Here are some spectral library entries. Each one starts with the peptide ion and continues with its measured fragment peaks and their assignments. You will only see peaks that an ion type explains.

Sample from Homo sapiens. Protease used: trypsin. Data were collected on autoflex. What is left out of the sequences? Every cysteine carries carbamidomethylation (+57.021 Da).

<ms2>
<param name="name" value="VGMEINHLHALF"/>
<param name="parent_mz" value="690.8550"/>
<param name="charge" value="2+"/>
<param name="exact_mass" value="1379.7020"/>
<mz_array>435.2727 502.2537 502.2672 516.2557 530.2675 538.2783 551.7764 599.3099 608.3142 632.8104 641.3242 681.8536 682.3604 866.4539 894.4496 1031.5028</mz_array>
<intensity_array>294 157 679 379 534 181 999 203 447 151 622 234 264 340 203 536</intensity_array>
<ion>"int LHAL" "int NHLH" "a5" "b9++" "b5" "y9-H2O++" "b10++" "b11-H2O++" "b11++" "y11-NH3++" "y11++" "precursor-H2O++" "precursor-H2O++ isotope" "a8" "b8" "b9"</ion>
</ms2>
How sure: 0.98

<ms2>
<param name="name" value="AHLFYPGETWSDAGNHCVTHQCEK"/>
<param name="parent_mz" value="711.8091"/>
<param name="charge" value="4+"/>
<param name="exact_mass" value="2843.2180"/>
<mz_array>284.1213 322.1824 351.1550 436.1816 469.2567 548.2249 591.2459 632.3130 685.2896 738.3083 778.3219 786.3896 813.3185 821.8314 914.8761 915.4363 965.3936 1016.4876 1058.4437</mz_array>
<intensity_array>170 133 138 162 415 276 124 769 128 262 394 217 264 999 259 166 239 123 145</intensity_array>
<ion>"int PGE" "b3" "y5++" "y3" "b4" "y14+++" "y9-NH3++" "b5" "y11++" "y19+++" "y13++" "b7" "y14-NH3++" "y14++" "y15++" "b8" "y16++" "b9" "y18++"</ion>
</ms2>
How sure: 0.99